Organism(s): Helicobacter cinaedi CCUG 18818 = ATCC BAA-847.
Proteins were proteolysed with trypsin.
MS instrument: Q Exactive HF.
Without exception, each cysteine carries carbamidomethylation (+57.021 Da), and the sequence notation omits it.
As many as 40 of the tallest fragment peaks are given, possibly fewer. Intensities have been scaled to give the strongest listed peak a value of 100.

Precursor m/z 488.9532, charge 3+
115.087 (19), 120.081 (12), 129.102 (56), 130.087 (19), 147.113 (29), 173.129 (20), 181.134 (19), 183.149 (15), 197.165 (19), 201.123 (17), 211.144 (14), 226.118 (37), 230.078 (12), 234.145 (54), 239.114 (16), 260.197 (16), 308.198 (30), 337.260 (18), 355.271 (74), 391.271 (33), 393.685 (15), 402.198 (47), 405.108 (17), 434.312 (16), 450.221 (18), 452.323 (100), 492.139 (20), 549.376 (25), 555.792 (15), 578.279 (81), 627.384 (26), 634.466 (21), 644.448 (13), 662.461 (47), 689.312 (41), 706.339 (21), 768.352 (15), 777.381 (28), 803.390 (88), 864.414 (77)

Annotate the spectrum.
y1 147.11; y2 234.15; y4 450.22; y6 578.28; y7 706.34; y8 803.39; y8++ 402.20; y11++ 555.79; b3 355.27; b4 452.32; b5 549.38; b6 662.46; y1-H2O 129.10; y1-NH3 130.09; y7-NH3 689.31; y8-NH3++ 393.69; b3-H2O 337.26; b4-H2O 434.31; b6-H2O 644.45; a6 634.47; internal LP-CO 183.15; internal LP 211.14; internal PQ 226.12; internal LPP 308.20

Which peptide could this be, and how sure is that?
KLLPPLPQGASESK (prob. 99%)

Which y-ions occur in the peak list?
y1, y2, y4, y6, y7, y8 and y11.